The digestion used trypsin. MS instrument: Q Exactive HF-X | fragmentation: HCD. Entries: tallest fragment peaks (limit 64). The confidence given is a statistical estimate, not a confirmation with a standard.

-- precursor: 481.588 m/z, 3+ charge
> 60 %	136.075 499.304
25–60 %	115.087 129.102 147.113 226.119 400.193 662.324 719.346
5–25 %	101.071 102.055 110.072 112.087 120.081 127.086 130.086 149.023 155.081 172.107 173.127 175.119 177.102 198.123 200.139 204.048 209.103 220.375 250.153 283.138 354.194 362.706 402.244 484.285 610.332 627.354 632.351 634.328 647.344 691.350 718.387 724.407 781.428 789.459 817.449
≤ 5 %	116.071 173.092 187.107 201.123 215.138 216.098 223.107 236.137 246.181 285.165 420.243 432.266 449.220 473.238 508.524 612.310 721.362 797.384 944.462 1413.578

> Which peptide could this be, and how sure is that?
1) RQDVYGPQPQVR (confidence 99%)

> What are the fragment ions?
m/z 101.071: Q immonium
m/z 112.087: R-NH3 immonium
m/z 127.086: GP-CO internal
m/z 136.075: Y immonium
m/z 155.081: GP internal
m/z 175.119: y1+
m/z 198.123: PQ-CO internal
m/z 226.119: PQ internal
m/z 250.153: y4++
m/z 283.138: GPQ internal
m/z 285.165: b2+
m/z 354.194: y6-NH3++
m/z 362.706: y6++
m/z 400.193: b3+
m/z 402.244: y3+
m/z 499.304: y4+
m/z 610.332: y5-NH3+
m/z 627.354: y5+
m/z 634.328: a5+
m/z 662.324: b5+
m/z 691.350: a6+
m/z 719.346: b6+
m/z 724.407: y6+
m/z 781.428: y7+
m/z 944.462: b8+